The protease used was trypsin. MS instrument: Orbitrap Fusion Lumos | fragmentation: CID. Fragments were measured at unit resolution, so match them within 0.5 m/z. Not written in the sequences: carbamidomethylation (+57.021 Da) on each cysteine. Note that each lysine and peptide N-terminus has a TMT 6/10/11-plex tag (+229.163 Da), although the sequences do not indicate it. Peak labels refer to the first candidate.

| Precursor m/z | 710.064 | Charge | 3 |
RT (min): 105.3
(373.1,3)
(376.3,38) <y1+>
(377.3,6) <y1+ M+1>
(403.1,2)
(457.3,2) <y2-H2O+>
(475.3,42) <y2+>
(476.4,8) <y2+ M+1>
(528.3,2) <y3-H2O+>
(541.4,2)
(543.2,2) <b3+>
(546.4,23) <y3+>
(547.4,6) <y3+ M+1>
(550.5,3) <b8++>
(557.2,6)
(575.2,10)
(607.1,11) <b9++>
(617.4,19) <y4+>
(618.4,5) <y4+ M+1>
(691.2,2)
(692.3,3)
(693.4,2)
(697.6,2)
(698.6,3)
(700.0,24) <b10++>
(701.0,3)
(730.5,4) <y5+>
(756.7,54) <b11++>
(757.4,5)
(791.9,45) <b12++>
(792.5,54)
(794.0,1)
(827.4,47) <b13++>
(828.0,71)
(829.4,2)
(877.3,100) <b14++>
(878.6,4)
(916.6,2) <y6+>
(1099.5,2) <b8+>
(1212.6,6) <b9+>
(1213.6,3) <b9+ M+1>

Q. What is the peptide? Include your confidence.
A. QANPNSEEIWLAAVK
Chance of being right: 0.99

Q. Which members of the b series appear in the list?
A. b3, b8, b9, b10, b11, b12, b13 and b14.

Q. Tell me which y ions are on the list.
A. y1, y2, y3, y4, y5 and y6.

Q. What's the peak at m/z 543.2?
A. Peak m/z 543.2 -> b3+: the first 3 residues (QAN), charge 1+.